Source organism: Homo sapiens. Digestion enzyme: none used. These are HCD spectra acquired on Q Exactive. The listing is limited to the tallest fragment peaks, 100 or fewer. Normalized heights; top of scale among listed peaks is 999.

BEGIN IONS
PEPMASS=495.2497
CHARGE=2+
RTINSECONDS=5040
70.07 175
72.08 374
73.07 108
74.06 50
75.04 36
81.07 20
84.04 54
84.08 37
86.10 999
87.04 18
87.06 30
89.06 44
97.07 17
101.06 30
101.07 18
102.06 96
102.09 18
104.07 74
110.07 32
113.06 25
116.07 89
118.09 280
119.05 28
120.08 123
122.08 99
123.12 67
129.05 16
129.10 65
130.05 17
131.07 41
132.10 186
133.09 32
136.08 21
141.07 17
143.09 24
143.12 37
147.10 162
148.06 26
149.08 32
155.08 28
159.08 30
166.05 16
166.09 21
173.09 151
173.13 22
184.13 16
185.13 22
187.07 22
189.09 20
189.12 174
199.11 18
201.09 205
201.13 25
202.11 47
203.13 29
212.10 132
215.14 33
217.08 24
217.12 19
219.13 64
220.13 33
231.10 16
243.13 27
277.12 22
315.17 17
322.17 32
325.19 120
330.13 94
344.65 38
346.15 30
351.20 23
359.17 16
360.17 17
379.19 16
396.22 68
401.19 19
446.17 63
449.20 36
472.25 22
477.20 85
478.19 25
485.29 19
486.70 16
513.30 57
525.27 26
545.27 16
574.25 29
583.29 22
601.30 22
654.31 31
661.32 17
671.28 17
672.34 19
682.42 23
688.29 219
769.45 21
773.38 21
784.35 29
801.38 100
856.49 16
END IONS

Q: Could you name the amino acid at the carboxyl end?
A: Valine, i.e. V.

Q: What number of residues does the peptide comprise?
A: 9 residues in total.

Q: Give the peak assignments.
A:
70.07: imm(P)
72.08: imm(V)
84.04: imm(E-H2O)
86.10: imm(L/I)
87.06: imm(N)
102.06: imm(E)
118.09: y(1)+
120.08: imm(F)
173.09: a(2)+
185.13: internal-LA
189.12: y(2)+
201.09: b(2)+
212.10: internal-PN
277.12: internal-EF
325.19: internal-PNL
330.13: b(3)+
359.17: internal-FPN
396.22: internal-PNLA
449.20: a(4)+
472.25: internal-FPNL
477.20: b(4)+
513.30: y(5)+
574.25: b(5)+
688.29: b(6)+
773.38: a(7)+
784.35: b(7)-NH3+
801.38: b(7)+

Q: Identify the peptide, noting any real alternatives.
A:
* AEEFPNLAV [confident, 99%]

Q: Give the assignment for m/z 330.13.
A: m/z 330.13 is due to b(3)+, that is, the first 3 residues (AEE), charge 1+.

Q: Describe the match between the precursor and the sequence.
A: The theoretical value, m/z 495.2506, yields a relative error of -1.7 ppm.